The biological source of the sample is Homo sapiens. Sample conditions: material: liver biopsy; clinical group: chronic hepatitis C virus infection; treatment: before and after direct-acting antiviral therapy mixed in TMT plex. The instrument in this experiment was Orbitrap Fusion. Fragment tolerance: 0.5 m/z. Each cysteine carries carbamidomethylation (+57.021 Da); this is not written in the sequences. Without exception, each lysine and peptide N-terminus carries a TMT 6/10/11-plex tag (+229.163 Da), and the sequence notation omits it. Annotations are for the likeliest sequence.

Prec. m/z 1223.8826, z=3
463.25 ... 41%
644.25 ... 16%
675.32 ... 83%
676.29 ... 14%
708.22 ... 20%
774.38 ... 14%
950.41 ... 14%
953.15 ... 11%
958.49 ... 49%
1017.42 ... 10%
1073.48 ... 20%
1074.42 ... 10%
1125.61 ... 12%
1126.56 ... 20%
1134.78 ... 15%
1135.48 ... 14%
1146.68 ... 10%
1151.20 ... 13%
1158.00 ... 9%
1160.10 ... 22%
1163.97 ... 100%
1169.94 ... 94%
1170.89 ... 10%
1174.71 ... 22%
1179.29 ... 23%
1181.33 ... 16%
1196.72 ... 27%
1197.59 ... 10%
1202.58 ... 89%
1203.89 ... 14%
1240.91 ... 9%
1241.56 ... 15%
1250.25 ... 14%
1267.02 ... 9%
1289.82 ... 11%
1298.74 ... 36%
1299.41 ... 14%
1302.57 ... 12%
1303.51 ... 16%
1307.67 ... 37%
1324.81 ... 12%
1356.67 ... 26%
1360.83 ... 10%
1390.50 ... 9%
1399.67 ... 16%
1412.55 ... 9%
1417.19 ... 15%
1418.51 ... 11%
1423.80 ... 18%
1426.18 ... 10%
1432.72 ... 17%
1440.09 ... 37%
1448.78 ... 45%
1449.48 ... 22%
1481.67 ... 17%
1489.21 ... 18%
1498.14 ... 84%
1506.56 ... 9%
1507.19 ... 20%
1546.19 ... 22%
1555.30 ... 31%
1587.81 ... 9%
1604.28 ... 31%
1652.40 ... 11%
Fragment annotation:
y2 +SK 463.25
y4 +PD 675.32
y5 +V 774.38
y7 +AL 958.49
y8 +D 1073.48
y10 +DD 1303.51
y11 +D 1418.51
y13^2 +KE 953.15
y14^2 +E 1017.42
y16^2 +EE 1146.68
y20^2 1360.83
y22^2 +LE 1481.67
b4 708.22
b15^2 1126.56
b17^2 +DD 1241.56
b18^2 +D 1298.74
b19^2 +D 1356.67
b21^2 +AL 1448.78
b22^2 +V 1498.14
b24^2 +PD 1604.28
y22-98^2 1432.72
b18-98^2 1250.25
b19-98^2 1307.67
b21-98^2 1399.67
b22-18^2 1489.21
b24-98^2 1555.30
b6 or y21^3 950.41
y4 13C 676.29
y8 13C 1074.42
Match: DTM(+15.99)DLESSSS(+79.97)EEEKEDDDDALVPDSK (less likely); alternatively DTM(+15.99)DLESS(+79.97)SSEEEKEDDDDALVPDSK (less likely); alternatively DTM(+15.99)DLES(+79.97)SSSEEEKEDDDDALVPDSK (less likely); alternatively DTM(+15.99)DLESSS(+79.97)SEEEKEDDDDALVPDSK (less likely)
Neutral mass: 3668.626 Da